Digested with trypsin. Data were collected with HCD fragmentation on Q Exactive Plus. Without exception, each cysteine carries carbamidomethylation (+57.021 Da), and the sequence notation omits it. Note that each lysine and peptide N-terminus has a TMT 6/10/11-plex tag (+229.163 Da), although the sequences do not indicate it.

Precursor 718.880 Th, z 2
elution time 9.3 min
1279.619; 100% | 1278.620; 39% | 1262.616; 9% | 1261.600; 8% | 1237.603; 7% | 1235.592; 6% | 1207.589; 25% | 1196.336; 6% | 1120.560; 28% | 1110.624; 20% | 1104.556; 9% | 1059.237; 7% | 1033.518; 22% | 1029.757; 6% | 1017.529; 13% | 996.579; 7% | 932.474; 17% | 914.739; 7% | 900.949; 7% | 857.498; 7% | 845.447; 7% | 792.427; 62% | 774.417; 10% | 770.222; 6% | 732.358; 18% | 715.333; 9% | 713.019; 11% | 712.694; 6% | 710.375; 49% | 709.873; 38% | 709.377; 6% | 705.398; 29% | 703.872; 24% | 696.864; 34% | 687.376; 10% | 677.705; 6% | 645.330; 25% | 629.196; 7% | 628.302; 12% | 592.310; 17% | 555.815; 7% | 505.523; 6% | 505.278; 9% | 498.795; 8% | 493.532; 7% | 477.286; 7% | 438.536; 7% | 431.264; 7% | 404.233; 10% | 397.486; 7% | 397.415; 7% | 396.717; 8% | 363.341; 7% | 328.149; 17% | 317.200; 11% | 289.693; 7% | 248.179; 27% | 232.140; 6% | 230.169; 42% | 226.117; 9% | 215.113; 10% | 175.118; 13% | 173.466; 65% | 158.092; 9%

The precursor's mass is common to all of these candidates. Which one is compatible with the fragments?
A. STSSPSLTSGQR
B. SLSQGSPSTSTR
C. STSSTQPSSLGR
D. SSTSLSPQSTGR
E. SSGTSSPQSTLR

SSTSLSPQSTGR, candidate D.

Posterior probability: 99%
Fragment ions: y1-NH3+ at 158.092, y1+ at 175.118, y2-NH3+ at 215.113, int PQ at 226.117, whole tag at 230.169, y2+ at 232.140, b1+ at 317.200, b2+ at 404.233, a3+ at 477.286, b3+ at 505.278, b4+ at 592.310, y6-NH3+ at 628.302, y6+ at 645.330, b5-H2O+ at 687.376, b5+ at 705.398, p-H2O++ at 709.873, p-NH3++ at 710.375, y7-NH3+ at 715.333, y7+ at 732.358, b6-H2O+ at 774.417, b6+ at 792.427, y8+ at 845.447, y9+ at 932.474, b8+ at 1017.529, y10+ at 1033.518, b9+ at 1104.556, y11+ at 1120.560, b11+ at 1262.616